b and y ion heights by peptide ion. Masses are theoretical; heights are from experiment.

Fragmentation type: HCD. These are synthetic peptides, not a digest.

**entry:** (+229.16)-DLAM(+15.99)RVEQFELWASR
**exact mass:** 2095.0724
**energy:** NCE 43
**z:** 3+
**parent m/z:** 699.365
#mass,I(rel),ion
175.119,100,y1
262.151,18,y2
333.188,26,y3
345.197,76,b1
416.731,2,b5++
458.281,44,b2
519.267,32,y4
529.318,73,b3
530.787,2,b7++
594.816,4,b8++
632.352,44,y5
668.350,5,b9++
676.354,2,b4
710.870,7,y11++
732.871,8,b10++
761.394,21,y6
789.413,5,b11++
908.462,24,y7
961.488,2,b14++
1036.521,18,y8
1165.564,14,y9
1264.632,7,y10

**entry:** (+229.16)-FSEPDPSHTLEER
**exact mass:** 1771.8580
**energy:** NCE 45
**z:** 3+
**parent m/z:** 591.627
#mass,I(rel),ion
175.119,65,y1
304.162,62,y2
377.239,52,b1
392.701,6,y6++
433.204,11,y3
436.217,2,y7++
464.271,62,b2
546.288,30,y4
593.313,100,b3
647.336,64,y5
690.366,7,b4
784.395,18,y6
805.393,66,b5
871.427,16,y7
902.446,2,b6
968.480,15,y8
989.478,3,b7

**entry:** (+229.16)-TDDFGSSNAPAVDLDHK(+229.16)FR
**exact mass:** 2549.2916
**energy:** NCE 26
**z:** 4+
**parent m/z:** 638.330
#mass,I(rel),ion
408.756,4,y4++
476.272,31,y10+++
499.951,3,y11+++
522.811,4,y6++
561.272,10,b3
580.325,3,y7++
629.859,8,y8++
665.377,8,y9++
708.340,5,b4
713.904,100,y10++
749.422,10,y11++
765.362,10,b5
806.444,8,y12++
816.504,1,y4
849.960,3,y13++
852.394,5,b6
939.426,3,b7
1053.469,2,b8
1124.506,4,b9

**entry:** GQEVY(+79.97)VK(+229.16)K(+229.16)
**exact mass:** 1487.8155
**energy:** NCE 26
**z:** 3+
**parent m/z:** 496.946
#mass,I(rel),ion
186.087,39,b2
315.130,25,b3
367.270,26,y2++
376.276,23,y1
414.198,4,b4
416.805,22,y3++
538.320,100,y4++
587.854,94,y5++
652.375,54,y6++

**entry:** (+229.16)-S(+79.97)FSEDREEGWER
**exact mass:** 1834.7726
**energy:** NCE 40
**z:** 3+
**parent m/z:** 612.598
#mass,I(rel),ion
175.119,100,y1
304.162,7,y2
397.169,5,b1
481.228,41,y7++
490.241,5,y3
538.741,29,y8++
547.262,30,y4
603.263,3,y9++
646.779,6,y10++
676.305,21,y5
720.313,3,y11++
805.348,18,y6

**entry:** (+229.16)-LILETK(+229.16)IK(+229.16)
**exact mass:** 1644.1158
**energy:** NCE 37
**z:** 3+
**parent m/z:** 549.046
#mass,I(rel),ion
343.254,77,b1
376.276,69,y1
423.812,8,y3++
456.338,53,b2
474.336,55,y4++
489.360,29,y2
538.858,28,y5++
569.422,25,b3
578.889,33,b6++
595.400,75,y6++
635.431,25,b7++
651.942,100,y7++
698.465,33,b4
799.513,5,b5
846.618,7,y3
947.665,9,y4
1076.708,13,y5
1189.792,7,y6

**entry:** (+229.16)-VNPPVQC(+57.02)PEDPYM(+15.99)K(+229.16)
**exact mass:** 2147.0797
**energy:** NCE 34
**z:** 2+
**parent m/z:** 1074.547
#mass,I(rel),ion
329.239,47,b1
376.276,23,y1
443.282,100,b2
523.311,6,y2
540.334,18,b3
637.387,1,b4
686.374,2,y3
736.456,14,b5
783.427,56,y4
804.884,1,y11++
853.410,18,y12++
864.514,16,b6
898.454,3,y5
1024.545,10,b7
1124.550,8,y7
1250.640,2,b9
1284.580,3,y8
1365.667,17,b10
1412.639,1,y9

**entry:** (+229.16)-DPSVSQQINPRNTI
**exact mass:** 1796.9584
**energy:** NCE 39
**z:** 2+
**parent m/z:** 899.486
#mass,I(rel),ion
345.197,100,b1
442.250,3,b2
503.294,1,y4
529.282,12,b3
600.346,23,y5
628.350,11,b4
714.389,5,y6
715.382,6,b5
726.394,2,b11++
827.473,3,y7
843.441,9,b6
955.532,2,y8
971.500,8,b7
1083.591,2,y9
1084.584,3,b8
1170.623,6,y10
1198.627,3,b9
1269.691,1,y11
1356.723,2,y12
1453.776,27,y13

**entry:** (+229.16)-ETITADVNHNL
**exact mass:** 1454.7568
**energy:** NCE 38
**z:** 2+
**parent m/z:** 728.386
#mass,I(rel),ion
246.145,6,y2
359.213,16,b1
383.204,19,y3
460.260,15,b2
497.247,4,y4
573.345,25,b3
596.315,2,y5
605.817,16,b9++
662.838,10,b10++
674.392,20,b4
745.429,13,b5
860.456,100,b6
959.525,30,b7
1073.568,51,b8